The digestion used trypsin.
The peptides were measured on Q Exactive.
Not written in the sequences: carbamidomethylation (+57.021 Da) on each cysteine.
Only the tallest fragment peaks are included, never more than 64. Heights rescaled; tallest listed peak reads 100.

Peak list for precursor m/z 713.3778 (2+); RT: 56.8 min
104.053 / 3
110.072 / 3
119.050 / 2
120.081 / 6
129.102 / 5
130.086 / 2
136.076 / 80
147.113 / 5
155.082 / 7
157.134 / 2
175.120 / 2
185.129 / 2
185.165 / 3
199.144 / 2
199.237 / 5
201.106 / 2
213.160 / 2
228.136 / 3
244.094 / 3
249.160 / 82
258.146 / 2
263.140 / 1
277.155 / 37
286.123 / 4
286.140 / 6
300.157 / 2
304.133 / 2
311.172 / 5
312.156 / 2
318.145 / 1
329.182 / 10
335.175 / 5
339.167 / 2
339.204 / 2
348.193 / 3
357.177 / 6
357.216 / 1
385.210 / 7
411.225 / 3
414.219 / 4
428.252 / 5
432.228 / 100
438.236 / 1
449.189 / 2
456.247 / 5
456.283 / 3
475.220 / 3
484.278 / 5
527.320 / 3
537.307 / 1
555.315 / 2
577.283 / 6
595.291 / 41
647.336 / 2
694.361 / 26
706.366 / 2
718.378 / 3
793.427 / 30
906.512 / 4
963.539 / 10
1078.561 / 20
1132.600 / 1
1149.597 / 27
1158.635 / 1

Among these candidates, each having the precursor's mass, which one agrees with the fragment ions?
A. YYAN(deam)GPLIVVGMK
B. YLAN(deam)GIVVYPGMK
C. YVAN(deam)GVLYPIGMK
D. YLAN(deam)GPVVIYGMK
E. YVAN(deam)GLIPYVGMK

YLAN(deam)GIVVYPGMK, listed as B. Matched b and y ions: 2 for A, 12 for B, 5 for C, 8 for D and 4 for E.

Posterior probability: 99%
Peak assignments:
imm(M): 104.05
y1-H2O: 129.10
y1-NH3: 130.09
imm(Y): 136.08
y1: 147.11
int PG: 155.08
int LA-CO: 157.13
int LA: 185.13
int IV-CO: 185.17
int VV: 199.14
int IV: 213.16
int AN(deam)G: 244.09
a2: 249.16
int VY: 263.14
b2: 277.16
int PGM: 286.12
int N(deam)GI: 286.14
int LAN(deam): 300.16
y3-NH3: 318.15
y3: 335.18
y6-NH3++: 339.17
b3: 348.19
int LAN(deam)G: 357.18
int N(deam)GIV: 385.21
y4-H2O: 414.22
y4: 432.23
int YPGM: 449.19
y5: 595.29
y6: 694.36
y7: 793.43
y8: 906.51
y9: 963.54
y10: 1078.56
y11: 1149.60